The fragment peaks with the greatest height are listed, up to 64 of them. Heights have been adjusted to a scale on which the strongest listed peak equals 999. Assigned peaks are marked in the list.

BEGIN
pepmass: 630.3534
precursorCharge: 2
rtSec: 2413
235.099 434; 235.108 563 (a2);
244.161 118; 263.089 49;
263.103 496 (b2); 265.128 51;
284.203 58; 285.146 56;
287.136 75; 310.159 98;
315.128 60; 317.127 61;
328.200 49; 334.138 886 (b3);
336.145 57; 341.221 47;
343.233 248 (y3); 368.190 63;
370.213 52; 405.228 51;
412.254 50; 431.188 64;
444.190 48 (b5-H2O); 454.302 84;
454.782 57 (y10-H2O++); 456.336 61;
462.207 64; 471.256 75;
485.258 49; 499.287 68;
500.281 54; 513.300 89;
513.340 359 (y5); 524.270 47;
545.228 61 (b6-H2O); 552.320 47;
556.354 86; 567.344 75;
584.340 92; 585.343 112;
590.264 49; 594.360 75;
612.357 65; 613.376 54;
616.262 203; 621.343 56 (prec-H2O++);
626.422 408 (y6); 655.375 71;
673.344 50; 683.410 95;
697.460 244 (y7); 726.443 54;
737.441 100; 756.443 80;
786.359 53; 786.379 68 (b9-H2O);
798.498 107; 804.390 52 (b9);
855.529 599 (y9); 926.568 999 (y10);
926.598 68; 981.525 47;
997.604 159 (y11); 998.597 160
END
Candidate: DFAAGTAIGIVPK - 99%
PTMs: none
Calculated monoisotopic mass: 1258.6921 Da
Precursor mass error: +0.1 ppm
Explained intensity: 58%
Source protein: TVP38/TMEM64 family membrane protein (CCNA_01607, A0A0H3C8D5)
Taxon: Caulobacter vibrioides
Measured neutral mass: 1258.692 Da
Order not shown by the fragments: D1-F2, G5-T6, V11-K13

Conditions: Sample source (organism): Caulobacter vibrioides NA1000. Sample conditions: strain: NA1000; medium: PYE. Enzymatic digestion was performed using trypsin. Acquisition was done on timsTOF Pro.